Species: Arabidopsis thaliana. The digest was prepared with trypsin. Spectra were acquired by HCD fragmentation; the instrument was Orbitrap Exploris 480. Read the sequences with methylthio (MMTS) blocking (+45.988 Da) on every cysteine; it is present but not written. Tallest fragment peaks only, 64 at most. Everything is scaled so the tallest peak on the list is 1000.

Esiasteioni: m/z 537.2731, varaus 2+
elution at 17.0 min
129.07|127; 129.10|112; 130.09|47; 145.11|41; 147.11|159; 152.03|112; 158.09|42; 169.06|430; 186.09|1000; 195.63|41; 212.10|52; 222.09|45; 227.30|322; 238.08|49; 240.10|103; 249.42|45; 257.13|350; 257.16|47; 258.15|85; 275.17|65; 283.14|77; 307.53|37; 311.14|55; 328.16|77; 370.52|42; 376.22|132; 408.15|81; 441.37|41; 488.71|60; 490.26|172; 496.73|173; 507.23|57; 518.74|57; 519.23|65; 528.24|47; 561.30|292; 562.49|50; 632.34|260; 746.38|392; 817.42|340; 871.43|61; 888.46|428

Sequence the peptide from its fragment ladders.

Precursor (2+) at m/z 537.2731: neutral mass 1072.532 Da.

Reading from the C-terminal end, the y series starts at water plus a proton (19.018):
y1 147.11: +128.09 = K
y2 275.17: +128.06 = Q
y3 376.22: +101.05 = T
y4 490.26: +114.04 = N
y5 561.30: +71.04 = A
y6 632.34: +71.04 = A
y7 746.38: +114.04 = N
y8 817.42: +71.04 = A
y9 888.46: +71.04 = A
Step from the final y ion to the whole peptide (MH+): 185.08 = perhaps A + N, or G + Q (order unknown)

b series, read from the N-terminus, beginning at a proton (1.007):
b2 186.09: +185.08 = perhaps A + N, or G + Q (order unknown)
b3 257.13: +71.04 = A
b4 328.16: +71.03 = A

Combined: [185.08]AANAANTQK. These steps give only the mass of each gap.

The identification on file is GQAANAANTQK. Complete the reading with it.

185.08: GQ, 185.080 by calculation
Whole peptide: calculated 1072.526 Da, measured 1072.532.

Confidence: 90%
Peaks accounted for: [(147.11, "y1"), (275.17, "y2"), (376.22, "y3"), (490.26, "y4"), (561.30, "y5"), (632.34, "y6"), (746.38, "y7"), (817.42, "y8"), (888.46, "y9"), (186.09, "b2"), (257.13, "b3"), (328.16, "b4"), (129.10, "y1-H2O"), (130.09, "y1-NH3"), (257.16, "y2-H2O"), (258.15, "y2-NH3"), (871.43, "y9-NH3"), (169.06, "b2-NH3"), (240.10, "b3-NH3"), (311.14, "b4-NH3"), (158.09, "a2")]